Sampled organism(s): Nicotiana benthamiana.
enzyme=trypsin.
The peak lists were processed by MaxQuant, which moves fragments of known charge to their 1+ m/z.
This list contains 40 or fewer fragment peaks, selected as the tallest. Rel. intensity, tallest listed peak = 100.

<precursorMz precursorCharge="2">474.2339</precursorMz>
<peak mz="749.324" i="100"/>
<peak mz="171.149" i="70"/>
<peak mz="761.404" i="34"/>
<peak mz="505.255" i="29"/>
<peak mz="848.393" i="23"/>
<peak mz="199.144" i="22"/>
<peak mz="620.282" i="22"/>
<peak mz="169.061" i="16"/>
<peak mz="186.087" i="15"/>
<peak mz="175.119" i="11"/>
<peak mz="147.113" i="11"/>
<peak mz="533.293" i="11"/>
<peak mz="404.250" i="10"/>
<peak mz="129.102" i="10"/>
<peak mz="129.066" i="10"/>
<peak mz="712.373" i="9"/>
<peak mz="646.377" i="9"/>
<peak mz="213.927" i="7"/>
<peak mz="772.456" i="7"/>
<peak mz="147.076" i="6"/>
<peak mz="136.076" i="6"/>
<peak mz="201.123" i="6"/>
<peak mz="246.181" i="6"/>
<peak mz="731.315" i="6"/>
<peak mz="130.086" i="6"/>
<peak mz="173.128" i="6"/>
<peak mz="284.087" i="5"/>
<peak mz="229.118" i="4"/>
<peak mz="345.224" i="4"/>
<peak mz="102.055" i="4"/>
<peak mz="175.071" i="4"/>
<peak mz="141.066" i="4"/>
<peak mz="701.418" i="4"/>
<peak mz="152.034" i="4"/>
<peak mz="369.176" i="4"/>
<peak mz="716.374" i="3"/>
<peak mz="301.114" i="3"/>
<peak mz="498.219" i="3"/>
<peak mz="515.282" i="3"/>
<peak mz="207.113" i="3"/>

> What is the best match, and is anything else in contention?
VVEDC[+57.0215]GIR
P(correct): 0.99

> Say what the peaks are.
749.324 y6
171.149 a2
505.255 y4
848.393 y7
199.144 b2
620.282 y5
175.119 y1
201.123 internal-VE-CO
731.315 y6-H2O
229.118 internal-VE
345.224 y3
102.055 E immonium

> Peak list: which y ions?
y1, y3, y4, y5, y6 and y7.

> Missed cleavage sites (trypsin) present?
There are none.

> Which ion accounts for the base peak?
m/z 749.324 is identified as y6, representing the last 6 residues (EDCGIR), charge 1+.

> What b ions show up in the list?
b2.